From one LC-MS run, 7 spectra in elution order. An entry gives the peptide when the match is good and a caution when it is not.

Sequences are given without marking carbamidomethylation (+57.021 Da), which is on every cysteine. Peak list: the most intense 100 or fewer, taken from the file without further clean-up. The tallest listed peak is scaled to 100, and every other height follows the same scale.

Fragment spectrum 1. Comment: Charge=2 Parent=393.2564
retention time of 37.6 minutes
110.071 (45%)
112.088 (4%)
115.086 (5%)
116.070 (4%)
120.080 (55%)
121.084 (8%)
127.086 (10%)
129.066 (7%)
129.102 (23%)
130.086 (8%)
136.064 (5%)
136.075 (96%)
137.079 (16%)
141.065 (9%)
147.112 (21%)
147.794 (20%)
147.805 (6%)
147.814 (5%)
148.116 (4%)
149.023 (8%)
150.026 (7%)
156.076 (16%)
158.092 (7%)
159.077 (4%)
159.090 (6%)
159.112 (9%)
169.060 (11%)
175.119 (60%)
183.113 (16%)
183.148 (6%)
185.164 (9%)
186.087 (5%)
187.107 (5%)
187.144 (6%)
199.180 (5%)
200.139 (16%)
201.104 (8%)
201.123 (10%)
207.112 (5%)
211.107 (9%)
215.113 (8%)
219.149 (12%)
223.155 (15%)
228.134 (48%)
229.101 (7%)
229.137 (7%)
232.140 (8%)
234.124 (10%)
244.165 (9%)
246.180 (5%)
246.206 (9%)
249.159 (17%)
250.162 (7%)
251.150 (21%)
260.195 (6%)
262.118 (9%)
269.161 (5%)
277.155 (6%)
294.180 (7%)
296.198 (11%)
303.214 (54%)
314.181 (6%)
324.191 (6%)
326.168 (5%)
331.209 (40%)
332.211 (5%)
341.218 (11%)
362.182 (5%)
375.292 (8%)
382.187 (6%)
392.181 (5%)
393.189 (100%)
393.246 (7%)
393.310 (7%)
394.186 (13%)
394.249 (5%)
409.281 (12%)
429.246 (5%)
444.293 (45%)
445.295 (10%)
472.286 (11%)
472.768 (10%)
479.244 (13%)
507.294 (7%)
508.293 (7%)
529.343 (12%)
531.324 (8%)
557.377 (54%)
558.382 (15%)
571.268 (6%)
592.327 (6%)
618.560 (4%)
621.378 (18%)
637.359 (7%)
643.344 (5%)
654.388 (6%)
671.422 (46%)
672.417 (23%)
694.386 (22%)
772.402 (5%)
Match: INLIVGR as its M+1 isotope - very high
Mods: none; Intensity explained: 29%; Neutral mass: 784.498 Da (M+1 peak)
Labelled peaks:
Imm-R-NH3 112.088
y1-NH3 158.092
y1 175.119
a2 200.139
b2-NH3 211.107
y2-NH3 215.113
b2 228.134
b2 isotope 229.137
y2 232.140
y3-NH3 314.181
b3-NH3 324.191
y3 331.209
y3 isotope 332.211
b3 341.218
y4 444.293
y4 isotope 445.295
y5 557.377
y5 isotope 558.382
y6-NH3 654.388
y6 671.422

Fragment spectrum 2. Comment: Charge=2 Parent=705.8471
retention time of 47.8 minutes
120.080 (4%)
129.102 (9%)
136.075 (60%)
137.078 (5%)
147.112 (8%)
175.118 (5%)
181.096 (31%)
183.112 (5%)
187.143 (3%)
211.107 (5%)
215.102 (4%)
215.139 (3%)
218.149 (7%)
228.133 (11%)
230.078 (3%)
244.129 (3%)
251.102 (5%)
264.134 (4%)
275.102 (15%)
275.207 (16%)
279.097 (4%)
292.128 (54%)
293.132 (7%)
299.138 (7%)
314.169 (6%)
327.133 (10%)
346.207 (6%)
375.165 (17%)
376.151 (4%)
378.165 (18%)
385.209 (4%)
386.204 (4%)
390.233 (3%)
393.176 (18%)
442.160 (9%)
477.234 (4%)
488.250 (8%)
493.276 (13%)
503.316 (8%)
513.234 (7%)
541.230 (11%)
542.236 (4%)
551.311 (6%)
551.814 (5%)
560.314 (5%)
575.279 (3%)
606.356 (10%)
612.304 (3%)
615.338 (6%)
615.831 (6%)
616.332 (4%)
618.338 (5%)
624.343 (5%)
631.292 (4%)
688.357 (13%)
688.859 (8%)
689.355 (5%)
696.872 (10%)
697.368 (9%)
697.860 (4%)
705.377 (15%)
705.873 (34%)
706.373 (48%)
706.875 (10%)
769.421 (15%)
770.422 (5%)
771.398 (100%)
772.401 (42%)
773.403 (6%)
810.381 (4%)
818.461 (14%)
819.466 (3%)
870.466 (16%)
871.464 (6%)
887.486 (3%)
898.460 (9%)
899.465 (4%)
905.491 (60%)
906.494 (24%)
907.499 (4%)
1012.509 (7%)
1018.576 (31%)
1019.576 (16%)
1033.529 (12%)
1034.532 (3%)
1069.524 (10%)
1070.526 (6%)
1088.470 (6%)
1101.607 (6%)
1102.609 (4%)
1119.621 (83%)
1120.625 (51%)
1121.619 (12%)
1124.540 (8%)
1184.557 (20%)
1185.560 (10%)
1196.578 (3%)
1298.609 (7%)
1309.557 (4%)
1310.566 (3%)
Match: VDYYVPAAEVER - very high
Mods: none; Intensity explained: 25%; Neutral mass: 1409.680 Da
Labelled peaks:
Imm-Y 136.075
Imm-Y isotope 137.078
y1 175.118
b2 215.102
b3 378.165
y7^2 386.204
internal DYY 442.160
a4 513.234
b4 541.230
b4 isotope 542.236
y7 771.398
y7 isotope 772.401
y7 2nd isotope 773.403
y8 870.466
y8 isotope 871.464
y9 1033.529
y9 isotope 1034.532
y10 1196.578

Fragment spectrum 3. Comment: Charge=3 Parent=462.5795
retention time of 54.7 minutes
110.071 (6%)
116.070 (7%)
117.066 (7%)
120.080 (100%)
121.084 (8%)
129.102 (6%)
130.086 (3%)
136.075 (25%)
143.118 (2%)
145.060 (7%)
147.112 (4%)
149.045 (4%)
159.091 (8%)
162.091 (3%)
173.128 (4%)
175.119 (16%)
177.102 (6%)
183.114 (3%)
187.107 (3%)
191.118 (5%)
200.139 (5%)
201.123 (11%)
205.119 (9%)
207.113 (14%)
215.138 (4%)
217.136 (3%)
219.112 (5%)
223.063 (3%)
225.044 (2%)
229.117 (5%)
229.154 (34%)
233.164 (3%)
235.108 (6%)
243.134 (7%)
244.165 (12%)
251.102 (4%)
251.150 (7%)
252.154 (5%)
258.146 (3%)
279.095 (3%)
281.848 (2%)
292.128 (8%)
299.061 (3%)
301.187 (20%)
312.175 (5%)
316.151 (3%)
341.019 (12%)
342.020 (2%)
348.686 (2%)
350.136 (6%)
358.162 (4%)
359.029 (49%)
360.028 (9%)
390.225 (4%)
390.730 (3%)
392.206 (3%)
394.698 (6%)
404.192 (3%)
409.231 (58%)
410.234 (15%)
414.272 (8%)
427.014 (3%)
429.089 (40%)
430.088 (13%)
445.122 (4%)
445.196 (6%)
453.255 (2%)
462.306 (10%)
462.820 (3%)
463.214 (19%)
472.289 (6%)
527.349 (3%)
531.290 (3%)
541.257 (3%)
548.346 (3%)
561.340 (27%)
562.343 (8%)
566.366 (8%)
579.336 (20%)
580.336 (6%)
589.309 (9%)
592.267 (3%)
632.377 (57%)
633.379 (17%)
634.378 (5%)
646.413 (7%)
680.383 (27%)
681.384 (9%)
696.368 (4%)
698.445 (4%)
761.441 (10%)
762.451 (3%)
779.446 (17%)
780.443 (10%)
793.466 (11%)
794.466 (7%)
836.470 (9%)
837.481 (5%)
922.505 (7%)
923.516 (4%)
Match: FSDLELTGIPHR as its M+1 isotope - very high
Mods: none; Intensity explained: 35%; Neutral mass: 1384.717 Da (M+1 peak)
Labelled peaks:
Imm-H 110.071
Imm-F 120.080
Imm-F isotope 121.084
y1 175.119
y3^2 205.119
a2 207.113
b2 235.108
y2 312.175
internal SDL 316.151
b3 350.136
internal DLE 358.162
y3-NH3 392.206
y3 409.231
y3 isotope 410.234
internal SDLE 445.196
y5 579.336
y5 isotope 580.336
b5 592.267
y6 680.383
y6 isotope 681.384
y7 793.466
y7 isotope 794.466
y8 922.505
y8 isotope 923.516

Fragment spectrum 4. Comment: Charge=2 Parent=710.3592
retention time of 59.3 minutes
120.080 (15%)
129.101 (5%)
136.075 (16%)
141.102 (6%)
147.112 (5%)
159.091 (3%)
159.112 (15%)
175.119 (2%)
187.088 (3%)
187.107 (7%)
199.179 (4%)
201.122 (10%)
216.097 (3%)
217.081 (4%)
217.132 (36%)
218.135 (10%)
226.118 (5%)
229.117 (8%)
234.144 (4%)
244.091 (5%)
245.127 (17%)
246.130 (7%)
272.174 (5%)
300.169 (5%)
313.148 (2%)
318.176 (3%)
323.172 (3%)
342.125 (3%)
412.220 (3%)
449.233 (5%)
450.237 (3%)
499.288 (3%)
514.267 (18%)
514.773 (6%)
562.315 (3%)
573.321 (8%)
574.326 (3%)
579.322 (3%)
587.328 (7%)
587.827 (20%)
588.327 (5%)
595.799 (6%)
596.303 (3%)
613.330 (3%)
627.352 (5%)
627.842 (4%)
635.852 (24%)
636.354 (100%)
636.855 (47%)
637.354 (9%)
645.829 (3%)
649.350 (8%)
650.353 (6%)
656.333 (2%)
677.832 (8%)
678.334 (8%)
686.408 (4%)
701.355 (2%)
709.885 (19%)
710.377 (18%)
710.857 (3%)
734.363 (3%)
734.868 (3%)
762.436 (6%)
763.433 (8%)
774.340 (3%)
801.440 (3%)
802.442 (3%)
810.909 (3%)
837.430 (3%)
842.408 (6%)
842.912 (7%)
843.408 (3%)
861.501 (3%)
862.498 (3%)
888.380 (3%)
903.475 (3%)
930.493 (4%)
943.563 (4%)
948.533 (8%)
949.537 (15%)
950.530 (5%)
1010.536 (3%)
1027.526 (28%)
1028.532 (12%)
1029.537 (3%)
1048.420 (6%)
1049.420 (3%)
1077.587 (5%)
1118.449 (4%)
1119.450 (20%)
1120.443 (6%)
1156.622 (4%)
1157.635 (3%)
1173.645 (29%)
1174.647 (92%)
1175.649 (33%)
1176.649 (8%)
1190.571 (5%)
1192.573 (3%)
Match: EVYPEDLPSELK as its M+1 isotope - high
Mods: none; Intensity explained: 16%; Neutral mass: 1418.704 Da (M+1 peak)
Labelled peaks:
y1-H2O 129.101
Imm-Y 136.075
y1 147.112
a2 201.122
b2 229.117
y9^2 514.267
y9^2 isotope 514.773
y5 573.321
y5 isotope 574.326
y10^2 595.799
y10^2 isotope 596.303
y6 686.408
p-NH3^2 701.355
y7 801.440
y7 isotope 802.442
y8 930.493
y9 1027.526
y9 isotope 1028.532
y9 2nd isotope 1029.537
y10 1190.571

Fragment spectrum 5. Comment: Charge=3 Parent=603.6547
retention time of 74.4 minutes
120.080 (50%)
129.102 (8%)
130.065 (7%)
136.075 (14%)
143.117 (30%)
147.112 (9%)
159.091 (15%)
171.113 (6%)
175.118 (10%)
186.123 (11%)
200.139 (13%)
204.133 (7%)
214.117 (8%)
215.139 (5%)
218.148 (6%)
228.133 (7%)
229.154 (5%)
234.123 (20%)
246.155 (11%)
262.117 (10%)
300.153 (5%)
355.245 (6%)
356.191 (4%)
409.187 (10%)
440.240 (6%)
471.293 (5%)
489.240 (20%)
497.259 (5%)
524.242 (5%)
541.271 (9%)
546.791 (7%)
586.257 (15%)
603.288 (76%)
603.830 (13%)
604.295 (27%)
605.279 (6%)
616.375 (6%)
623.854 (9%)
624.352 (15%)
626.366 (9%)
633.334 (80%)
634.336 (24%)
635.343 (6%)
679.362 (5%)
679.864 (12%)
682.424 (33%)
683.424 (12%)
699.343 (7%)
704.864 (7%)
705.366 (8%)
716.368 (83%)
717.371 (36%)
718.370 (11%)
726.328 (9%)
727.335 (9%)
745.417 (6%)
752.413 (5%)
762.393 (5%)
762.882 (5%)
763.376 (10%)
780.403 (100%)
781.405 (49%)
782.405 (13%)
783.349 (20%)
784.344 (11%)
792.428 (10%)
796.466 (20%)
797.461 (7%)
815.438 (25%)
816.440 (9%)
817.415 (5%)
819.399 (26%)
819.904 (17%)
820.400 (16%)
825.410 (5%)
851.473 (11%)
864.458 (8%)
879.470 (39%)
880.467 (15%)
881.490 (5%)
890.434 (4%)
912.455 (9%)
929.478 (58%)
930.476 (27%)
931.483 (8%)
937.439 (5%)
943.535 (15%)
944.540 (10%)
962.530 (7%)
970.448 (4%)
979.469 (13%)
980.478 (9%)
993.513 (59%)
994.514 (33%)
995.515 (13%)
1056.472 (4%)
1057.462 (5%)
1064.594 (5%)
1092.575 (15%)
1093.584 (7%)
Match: RVVYDFVNVINNEAR as its M+1 isotope - very high
Mods: none; Intensity explained: 59%; Neutral mass: 1807.942 Da (M+1 peak)
Labelled peaks:
b2-NH3^2 120.080
Imm-Y 136.075
y1 175.118
internal VN-CO 186.123
internal IN-CO 200.139
internal VN 214.117
internal IN 228.133
y2 246.155
b3 355.245
b7^2 440.240
y4 489.240
b8^2 497.259
b9^2 546.791
y5-NH3 586.257
b5 633.334
b5 isotope 634.336
b5 2nd isotope 635.343
y6-NH3 699.343
y6 716.368
y6 isotope 717.371
y6 2nd isotope 718.370
b6-H2O 762.393
b6-NH3 763.376
b6 780.403
b6 isotope 781.405
b6 2nd isotope 782.405
y7 815.438
y7 isotope 816.440
b14^2 817.415
a7 851.473
b7 879.470
b7 isotope 880.467
y8-NH3 912.455
y8 929.478
y8 isotope 930.476
y8 2nd isotope 931.483
b8 993.513
b8 isotope 994.514
b8 2nd isotope 995.515
b9 1092.575
b9 isotope 1093.584

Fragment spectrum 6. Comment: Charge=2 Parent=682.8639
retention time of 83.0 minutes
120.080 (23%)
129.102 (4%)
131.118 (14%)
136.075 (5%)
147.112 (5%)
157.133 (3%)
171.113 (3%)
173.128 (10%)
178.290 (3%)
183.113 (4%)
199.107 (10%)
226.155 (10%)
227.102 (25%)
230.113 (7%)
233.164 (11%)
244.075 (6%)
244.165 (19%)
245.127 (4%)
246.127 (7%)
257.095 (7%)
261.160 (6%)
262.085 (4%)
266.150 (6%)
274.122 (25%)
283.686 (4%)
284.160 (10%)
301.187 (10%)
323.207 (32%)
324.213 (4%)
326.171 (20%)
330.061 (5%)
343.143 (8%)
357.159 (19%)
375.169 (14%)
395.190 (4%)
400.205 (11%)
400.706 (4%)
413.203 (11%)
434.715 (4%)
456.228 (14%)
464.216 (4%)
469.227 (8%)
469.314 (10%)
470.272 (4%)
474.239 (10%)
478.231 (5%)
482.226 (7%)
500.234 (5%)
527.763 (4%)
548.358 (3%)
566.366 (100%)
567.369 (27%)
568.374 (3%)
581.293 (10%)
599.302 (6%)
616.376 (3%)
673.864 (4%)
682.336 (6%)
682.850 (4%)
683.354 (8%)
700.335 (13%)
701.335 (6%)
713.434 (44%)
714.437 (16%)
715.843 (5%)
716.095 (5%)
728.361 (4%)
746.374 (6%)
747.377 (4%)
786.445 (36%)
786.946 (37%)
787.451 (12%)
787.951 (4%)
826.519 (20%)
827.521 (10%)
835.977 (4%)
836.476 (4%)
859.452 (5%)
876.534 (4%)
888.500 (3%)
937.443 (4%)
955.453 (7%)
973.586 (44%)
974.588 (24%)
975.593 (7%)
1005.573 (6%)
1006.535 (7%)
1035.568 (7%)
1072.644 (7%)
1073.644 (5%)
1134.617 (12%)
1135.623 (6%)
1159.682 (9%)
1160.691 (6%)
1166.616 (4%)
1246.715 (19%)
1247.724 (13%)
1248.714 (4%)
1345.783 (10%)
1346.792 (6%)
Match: not identified
Neutral mass: 1363.713 Da

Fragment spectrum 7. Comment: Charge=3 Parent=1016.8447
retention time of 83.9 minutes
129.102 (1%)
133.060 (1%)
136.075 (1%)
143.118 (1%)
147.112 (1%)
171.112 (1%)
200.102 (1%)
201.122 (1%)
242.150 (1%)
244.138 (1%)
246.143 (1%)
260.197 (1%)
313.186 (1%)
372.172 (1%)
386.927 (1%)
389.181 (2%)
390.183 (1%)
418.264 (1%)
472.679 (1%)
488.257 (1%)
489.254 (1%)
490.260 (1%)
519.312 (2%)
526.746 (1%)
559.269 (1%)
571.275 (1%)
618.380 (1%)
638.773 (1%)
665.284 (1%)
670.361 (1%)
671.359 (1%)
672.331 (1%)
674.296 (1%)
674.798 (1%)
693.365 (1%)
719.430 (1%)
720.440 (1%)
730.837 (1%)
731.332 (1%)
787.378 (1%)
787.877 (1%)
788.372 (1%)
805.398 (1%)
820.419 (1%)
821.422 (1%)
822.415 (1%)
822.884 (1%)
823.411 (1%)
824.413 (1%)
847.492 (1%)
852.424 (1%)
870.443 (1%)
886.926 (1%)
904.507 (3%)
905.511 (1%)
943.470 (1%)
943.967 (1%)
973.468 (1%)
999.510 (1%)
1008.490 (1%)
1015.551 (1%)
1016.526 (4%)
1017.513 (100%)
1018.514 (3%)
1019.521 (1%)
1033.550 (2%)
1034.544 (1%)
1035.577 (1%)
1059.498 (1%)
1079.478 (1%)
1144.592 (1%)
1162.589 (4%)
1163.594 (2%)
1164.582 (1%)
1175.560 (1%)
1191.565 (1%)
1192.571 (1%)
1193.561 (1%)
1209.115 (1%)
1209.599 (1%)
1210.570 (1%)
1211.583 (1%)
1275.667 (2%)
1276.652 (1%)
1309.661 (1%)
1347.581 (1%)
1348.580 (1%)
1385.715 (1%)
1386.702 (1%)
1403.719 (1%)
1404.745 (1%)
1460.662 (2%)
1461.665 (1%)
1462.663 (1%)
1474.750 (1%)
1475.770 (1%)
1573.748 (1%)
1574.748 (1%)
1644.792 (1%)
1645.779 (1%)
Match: AVMEAESSADREALLAQLEEGQTVTGTIK as its M+1 isotope - very high
Mods: none; Intensity explained: 24%; Neutral mass: 3047.512 Da (M+1 peak)
Labelled peaks:
y1-H2O 129.102
a2 143.118
y1 147.112
b2 171.112
internal AQ 200.102
y4-NH3^2 201.122
internal QL 242.150
y2 260.197
internal LAQ 313.186
y4 418.264
y5 519.312
y6 618.380
b12^2 638.773
b13-H2O^2 665.284
b13^2 674.296
b13^2 isotope 674.798
y13-H2O^2 693.365
y7 719.430
y7 isotope 720.440
b14^2 730.837
b15^2 787.378
b15^2 isotope 787.877
b15^2 2nd isotope 788.372
y8 847.492
b17^2 886.926
y9 904.507
y9 isotope 905.511
b18^2 943.470
b18^2 isotope 943.967
y10 1033.550
y11-H2O 1144.592
y11 1162.589
y11 isotope 1163.594
y23^2 1209.115
y12 1275.667
b13 1347.581
b13 isotope 1348.580
y13-H2O 1385.715
y13-NH3 1386.702
y13 1403.719
b14 1460.662
b14 isotope 1461.665
b14 2nd isotope 1462.663
b15 1573.748
b15 isotope 1574.748
b16 1644.792

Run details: The proteins were cleaved with trypsin. The fragmentation method was HCD, and the measurements were made on LTQ Orbitrap.